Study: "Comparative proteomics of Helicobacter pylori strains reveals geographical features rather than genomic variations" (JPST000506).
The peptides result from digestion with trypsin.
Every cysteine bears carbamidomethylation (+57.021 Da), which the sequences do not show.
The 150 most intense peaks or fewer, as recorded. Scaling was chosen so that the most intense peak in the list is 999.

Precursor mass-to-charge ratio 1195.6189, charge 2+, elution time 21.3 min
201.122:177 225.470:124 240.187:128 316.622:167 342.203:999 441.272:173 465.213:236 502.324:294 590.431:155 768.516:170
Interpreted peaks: 502.324: y4 | 342.203: b3 +DLI | 441.272: b4 +V | 201.122: a2
Suggested sequence: DLIVVSNNCGVDDFGLGILLEK
Chance of being right: 60%
Measured neutral mass: 2389.223 Da